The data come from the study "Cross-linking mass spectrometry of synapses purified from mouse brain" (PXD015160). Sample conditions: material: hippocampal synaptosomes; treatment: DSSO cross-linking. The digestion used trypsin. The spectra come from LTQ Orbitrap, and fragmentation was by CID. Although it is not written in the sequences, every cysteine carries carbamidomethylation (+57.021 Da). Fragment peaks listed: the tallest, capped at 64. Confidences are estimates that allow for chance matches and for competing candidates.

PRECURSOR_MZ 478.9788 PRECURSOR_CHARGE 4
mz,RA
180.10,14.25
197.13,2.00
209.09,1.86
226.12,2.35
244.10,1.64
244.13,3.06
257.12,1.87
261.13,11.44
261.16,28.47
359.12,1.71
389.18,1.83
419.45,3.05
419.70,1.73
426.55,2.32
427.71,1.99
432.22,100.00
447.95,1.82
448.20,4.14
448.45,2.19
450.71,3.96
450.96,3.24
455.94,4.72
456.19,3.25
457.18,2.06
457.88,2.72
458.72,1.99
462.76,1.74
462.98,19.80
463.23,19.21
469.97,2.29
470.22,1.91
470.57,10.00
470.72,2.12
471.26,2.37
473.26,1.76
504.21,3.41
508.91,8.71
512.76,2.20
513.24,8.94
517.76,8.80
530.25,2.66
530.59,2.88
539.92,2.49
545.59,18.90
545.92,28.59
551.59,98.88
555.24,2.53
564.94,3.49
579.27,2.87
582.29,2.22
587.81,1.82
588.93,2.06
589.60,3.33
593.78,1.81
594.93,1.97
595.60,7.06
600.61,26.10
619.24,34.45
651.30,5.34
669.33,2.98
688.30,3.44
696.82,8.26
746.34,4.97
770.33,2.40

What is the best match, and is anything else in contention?
LM[Oxidation]QDDNRGLGQGVHDNK - 99%

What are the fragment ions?
432.22 -> y_12(3+); 551.59 -> b_15(3+); 619.24 -> b_5; 261.16 -> y_2; 600.61 -> y_16(3+); 462.98 -> precursor-CH4SO(4+); 463.23 -> precursor-CH4SO(4+)+i; 261.13 -> b_2; 470.57 -> y_13(3+); 513.24 -> y_4; 508.91 -> y_14(3+); 651.30 -> b_12(2+); 450.71 -> y_16(4+); 504.21 -> b_4; 589.60 -> b_16(3+); 450.96 -> y_16(4+)+i; 244.13 -> y_2-NH3; 669.33 -> y_6; 530.25 -> b_9(2+); 555.24 -> b_5-CH4SO; 582.29 -> y_11-NH3(2+); 512.76 -> y_10(2+); 197.13 -> b_2-CH4SO; 427.71 -> y_8(2+); 257.12 -> y_4(2+); 389.18 -> b_3; 359.12 -> int(QDD)